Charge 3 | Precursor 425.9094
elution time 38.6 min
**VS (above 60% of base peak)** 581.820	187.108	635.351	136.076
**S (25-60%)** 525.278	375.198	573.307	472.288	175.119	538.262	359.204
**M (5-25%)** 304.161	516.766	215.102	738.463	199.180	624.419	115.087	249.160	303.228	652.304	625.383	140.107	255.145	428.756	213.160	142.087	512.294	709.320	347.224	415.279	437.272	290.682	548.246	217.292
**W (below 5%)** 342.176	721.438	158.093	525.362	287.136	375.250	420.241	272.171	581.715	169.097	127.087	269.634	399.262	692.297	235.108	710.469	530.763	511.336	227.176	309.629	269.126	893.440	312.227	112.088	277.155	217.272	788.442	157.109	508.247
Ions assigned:
175.12	y1
304.16	y2
375.20	y3
538.26	y4
269.63	y4^2+
652.30	y5
709.32	y6
893.44	y7
525.28	y8^2+
581.82	y9^2+
227.18	b2
624.42	b5
738.46	b6
157.11	y1-H2O
158.09	y1-NH3
287.14	y2-NH3
692.30	y6-NH3
516.77	y8-NH3^2+
573.31	y9-NH3^2+
721.44	b6-NH3
199.18	a2
710.47	a6
235.11	internal-YA
511.34	internal-LRK(prop)G
512.29	internal-RK(prop)GN
112.09	imm(R-NH3)
136.08	imm(Y)
Hits:
#1 LLRK(prop)GNYAER, probability 0.90
Chemical formula: C56H94N18O16
Calculated monoisotopic mass: 1274.7095 Da
Precursor error: -2.5 ppm
Cleavages seen: 9 of 9
Order not fixed by the main ion series: none

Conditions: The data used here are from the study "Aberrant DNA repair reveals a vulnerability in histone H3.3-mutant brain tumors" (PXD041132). Organism: Homo sapiens. Sample conditions: strain: U2OS; material: cells (histone gel bands from total extract). Proteolysis: trypsin. Fragmentation: HCD; instrument: Q Exactive HF.